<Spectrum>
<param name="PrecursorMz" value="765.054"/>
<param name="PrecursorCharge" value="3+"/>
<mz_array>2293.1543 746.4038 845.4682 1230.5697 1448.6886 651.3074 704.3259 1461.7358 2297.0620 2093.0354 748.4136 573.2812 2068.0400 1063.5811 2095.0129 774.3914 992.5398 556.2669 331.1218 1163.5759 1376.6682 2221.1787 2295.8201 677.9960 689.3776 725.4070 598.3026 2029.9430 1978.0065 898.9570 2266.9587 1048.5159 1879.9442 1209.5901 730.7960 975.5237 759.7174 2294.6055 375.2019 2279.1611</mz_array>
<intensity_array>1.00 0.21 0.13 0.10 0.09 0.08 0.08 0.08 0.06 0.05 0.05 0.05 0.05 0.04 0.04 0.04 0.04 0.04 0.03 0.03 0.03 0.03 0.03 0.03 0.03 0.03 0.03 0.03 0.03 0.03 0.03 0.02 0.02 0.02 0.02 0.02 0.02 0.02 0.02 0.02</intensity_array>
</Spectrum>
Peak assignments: 331.1218 is DNT internal, 375.2019 is AFVG internal, 556.2669 is b5-NH3, 573.2812 is b5, 651.3074 is b11++, 689.3776 is y6, 704.3259 is b6, 746.4038 is y7, 774.3914 is b13++, 845.4682 is y8, 975.5237 is y9-NH3, 992.5398 is y9, 1063.5811 is y10, 1230.5697 is b10, 1448.6886 is b12, 1461.7358 is y13, 1978.0065 is y17, 2029.9430 is b18-H2O, 2093.0354 is y18, 2293.1543 is precursor
Candidate: SLDKEMKPWDAFVGLDNTVK - high, 99%
Matched intensity: 78%
Backbone bonds with an ion: 10 of 19
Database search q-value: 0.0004
Order taken from the database: S1-L2, K4-E5, P8-D10, L15-K20

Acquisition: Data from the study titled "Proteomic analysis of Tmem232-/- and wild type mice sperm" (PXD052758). The specimen is from Mus musculus. Sperm lysed in 8 M urea with protease inhibitors, sonicated, BCA-quantified, trypsin-digested, TMT-labelled; UPLC coupled to timsTOF Pro; MaxQuant search against UniProt mouse. Experimental condition: material: sperm from caudal epididymis; time: 8 weeks old; multiplexed genotypes: Tmem232 knockout and wild type. For digestion, trypsin was used. What were the spectra measured on? timsTOF Pro. The peak lists were processed by MaxQuant, which moves fragments of known charge to their 1+ m/z.